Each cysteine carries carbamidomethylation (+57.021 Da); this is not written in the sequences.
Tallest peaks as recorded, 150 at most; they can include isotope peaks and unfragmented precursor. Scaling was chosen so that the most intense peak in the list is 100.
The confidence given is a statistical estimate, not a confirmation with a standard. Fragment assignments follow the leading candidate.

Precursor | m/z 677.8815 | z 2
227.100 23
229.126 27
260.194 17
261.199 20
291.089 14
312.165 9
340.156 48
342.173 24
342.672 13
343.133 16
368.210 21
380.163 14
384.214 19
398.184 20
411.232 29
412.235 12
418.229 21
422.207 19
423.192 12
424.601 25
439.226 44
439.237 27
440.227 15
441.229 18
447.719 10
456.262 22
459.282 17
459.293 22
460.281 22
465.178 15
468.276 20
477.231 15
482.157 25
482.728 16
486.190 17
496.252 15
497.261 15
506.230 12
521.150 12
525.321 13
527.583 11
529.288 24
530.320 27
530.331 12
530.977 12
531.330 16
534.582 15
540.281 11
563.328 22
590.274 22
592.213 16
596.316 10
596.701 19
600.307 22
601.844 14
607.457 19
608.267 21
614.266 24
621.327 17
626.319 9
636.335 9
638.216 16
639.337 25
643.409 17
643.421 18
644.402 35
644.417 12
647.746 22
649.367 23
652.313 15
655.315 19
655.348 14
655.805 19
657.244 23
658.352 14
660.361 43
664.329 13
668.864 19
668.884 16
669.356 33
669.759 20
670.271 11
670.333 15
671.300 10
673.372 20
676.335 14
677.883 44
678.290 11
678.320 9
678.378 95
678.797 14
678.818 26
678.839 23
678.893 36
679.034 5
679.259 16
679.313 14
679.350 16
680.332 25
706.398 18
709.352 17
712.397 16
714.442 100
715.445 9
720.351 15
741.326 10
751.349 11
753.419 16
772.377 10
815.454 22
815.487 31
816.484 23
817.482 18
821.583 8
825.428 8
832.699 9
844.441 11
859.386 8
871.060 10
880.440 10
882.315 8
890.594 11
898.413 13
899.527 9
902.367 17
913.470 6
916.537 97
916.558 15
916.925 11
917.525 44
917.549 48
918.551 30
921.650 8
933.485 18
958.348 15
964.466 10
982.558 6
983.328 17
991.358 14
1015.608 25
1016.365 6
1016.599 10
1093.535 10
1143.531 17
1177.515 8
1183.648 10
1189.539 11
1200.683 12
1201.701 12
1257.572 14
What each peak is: 260.194: y2 +IK, 459.293: y5 +GAA, 530.331: y6 +A, 643.409: y7 +L, 714.442: y8 +A, 815.487: y9 +T, 916.537: y10 +T, 1015.608: y11 +V, 1200.683: y13 +GQ, 649.367: y14++ +P, 340.156: b4, 439.226: b5 +V, 540.281: b6 +T, 825.428: b9 +TAL, 563.328: y12-H2O++, 1183.648: y13-NH3, 422.207: b5-NH3, 312.165: a4, 411.232: a5, 668.884: precursor-H2O++, 677.883: precursor++, 412.235: a5 13C, 440.227: b5 13C, 644.417: y7 13C, 715.445: y8 13C, 816.484: y9 13C, 817.482: y9 13C2
Assignment: GPGQVTTALAGAAIK
Estimated confidence: near certain
Close rivals: none
Elemental formula: C59H103N17O19
Theoretical neutral mass: 1353.7616 Da
Precursor error: -9.7 ppm
Neutral mass: 1353.748 Da
Order taken from the database: G3-Q4, G11-A13, I14-K15

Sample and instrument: Recorded for this sample: organism: Macaca fascicularis; material: sperm. Digestion was done with trypsin. Spectrometer: timsTOF Pro.